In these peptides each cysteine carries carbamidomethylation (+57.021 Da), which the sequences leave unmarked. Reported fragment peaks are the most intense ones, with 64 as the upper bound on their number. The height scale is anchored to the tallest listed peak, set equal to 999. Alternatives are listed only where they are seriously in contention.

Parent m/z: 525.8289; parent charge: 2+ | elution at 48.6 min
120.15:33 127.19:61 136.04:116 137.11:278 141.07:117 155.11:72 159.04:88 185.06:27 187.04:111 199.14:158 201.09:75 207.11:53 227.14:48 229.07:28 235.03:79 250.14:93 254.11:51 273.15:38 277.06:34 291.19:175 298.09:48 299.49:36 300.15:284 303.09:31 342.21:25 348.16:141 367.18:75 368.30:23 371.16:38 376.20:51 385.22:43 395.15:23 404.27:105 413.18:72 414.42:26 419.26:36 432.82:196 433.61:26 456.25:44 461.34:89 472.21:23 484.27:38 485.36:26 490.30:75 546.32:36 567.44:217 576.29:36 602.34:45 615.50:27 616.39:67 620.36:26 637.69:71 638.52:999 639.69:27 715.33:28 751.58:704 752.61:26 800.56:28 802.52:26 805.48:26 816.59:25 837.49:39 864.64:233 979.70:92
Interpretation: ADLIAYLK(+8)K(+8) (99%)
Modifications: a heavy SILAC label on K8 and a heavy SILAC label on K9; Chemical formula: C37[13C]12H83N7[15N]4O13; Calculated mass: 1049.6456 Da; Error: -2.2 ppm; Matched intensity: 64%; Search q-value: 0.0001; Stretches of unproven order: none
Matched peaks: 136.04 = immonium Y, 137.11 = y(1)-18, 155.11 = y(1), 159.04 = a(2), 187.04 = b(2), 273.15 = y(2)-18, 291.19 = y(2), 300.15 = b(3), 395.15 = b(4)-18, 404.27 = y(3), 413.18 = b(4), 432.82 = y(7)^2+, 484.27 = b(5), 567.44 = y(4), 638.52 = y(5), 639.69 = y(5) 13C, 751.58 = y(6), 752.61 = y(6) 13C, 864.64 = y(7), 979.70 = y(8)

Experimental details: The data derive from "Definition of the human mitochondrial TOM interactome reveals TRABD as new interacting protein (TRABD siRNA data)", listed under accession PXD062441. organism=Homo sapiens. Experimental condition: strain: HEK293 Flp-In T-REx; material: whole cell lysate; medium: SILAC DMEM high glucose with 10% dialyzed FBS; time: 72 h after siRNA transfection; silac mix: TRABD siRNA versus non-targeting siRNA. The peptides result from digestion with trypsin. Data were collected with HCD fragmentation on Orbitrap Ascend. The fragment scans are low resolution (about ±0.5 m/z).